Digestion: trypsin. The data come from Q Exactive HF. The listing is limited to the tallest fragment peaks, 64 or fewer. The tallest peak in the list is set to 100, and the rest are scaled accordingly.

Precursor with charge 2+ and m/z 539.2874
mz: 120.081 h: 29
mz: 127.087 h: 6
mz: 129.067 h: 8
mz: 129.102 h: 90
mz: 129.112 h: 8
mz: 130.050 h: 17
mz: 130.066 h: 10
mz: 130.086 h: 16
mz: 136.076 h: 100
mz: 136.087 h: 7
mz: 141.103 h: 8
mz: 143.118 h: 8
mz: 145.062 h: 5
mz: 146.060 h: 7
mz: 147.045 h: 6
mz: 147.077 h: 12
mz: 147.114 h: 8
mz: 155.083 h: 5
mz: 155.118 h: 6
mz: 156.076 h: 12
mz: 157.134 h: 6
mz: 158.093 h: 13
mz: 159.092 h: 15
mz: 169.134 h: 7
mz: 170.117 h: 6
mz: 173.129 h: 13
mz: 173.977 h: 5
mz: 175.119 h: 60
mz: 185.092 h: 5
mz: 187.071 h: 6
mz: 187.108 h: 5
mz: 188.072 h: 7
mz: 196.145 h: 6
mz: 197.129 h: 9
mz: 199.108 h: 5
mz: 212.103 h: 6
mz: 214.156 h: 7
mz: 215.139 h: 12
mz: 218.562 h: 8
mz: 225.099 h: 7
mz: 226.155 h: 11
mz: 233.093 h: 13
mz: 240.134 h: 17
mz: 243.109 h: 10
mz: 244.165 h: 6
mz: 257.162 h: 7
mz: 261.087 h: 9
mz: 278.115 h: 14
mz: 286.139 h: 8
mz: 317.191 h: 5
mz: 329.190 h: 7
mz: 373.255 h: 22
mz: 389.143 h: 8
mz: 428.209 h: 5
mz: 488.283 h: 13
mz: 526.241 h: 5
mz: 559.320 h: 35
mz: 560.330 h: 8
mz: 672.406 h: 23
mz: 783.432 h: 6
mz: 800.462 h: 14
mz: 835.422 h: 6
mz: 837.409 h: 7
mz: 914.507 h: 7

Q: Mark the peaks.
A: 129.112 = immonium R, 136.076 = immonium Y, 158.093 = y1-NH3, 175.119 = y1, 257.162 = y2-NH3, 261.087 = b2-NH3, 278.115 = b2, 286.139 = int(ADV), 373.255 = y3, 389.143 = b3-NH3, 488.283 = y4, 559.320 = y5, 672.406 = y6, 783.432 = y7-NH3, 800.462 = y7, 914.507 = y8

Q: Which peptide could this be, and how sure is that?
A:
1. YNQIADVVR, probability 0.99

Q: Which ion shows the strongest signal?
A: What appears at m/z 136.076 is immonium Y, namely the immonium ion of tyrosine.

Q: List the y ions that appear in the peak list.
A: y1, y3, y4, y5, y6, y7 and y8.

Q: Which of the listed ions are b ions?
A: b2.

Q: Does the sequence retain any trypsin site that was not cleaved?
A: None present.